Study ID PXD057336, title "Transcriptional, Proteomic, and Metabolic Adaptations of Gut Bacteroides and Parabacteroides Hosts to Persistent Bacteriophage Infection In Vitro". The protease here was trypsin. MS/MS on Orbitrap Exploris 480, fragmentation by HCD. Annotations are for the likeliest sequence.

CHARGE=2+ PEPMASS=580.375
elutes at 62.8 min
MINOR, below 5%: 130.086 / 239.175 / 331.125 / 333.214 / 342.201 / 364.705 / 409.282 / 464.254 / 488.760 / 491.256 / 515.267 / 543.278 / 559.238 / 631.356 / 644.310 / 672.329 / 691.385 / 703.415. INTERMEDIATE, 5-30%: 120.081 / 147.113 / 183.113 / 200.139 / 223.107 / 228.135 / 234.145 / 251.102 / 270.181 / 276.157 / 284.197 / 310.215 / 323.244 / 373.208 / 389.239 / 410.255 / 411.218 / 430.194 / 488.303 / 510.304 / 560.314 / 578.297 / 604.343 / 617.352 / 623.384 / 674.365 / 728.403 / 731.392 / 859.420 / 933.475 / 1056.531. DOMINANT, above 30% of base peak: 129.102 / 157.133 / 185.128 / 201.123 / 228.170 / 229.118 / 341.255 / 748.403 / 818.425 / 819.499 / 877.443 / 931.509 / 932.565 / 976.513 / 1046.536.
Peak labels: 129.102: y1-H2O | 130.086: y1-NH3 | 147.113: y1 | 228.170: b2 | 310.215: int. IPV | 323.244: b3-H2O | 341.255: b3 | 409.282: int. PVIV | 410.255: y7++ | 411.218: y3 | 623.384: y5 | 819.499: y7 | 932.565: y8
Likeliest peptide: VKIPVIVTYK
Match probability: 0.99
Modified residues: none; Chemical formula: C57H98N12O13; Monoisotopic mass: 1158.7376 Da; Bond coverage: 5 of 9; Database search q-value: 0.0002; Precursor neutral mass: 1158.735 Da
Probably co-isolated: IDISNEVLEK, 2+, precursor 580.31. Ions: 229.118: b2 | 276.157: y2 | 342.201: b3 | 389.239: y3 | 543.278: b5 | 617.352: y5 | 731.392: y6 | 818.425: y7 | 931.509: y8 | 1046.536: y9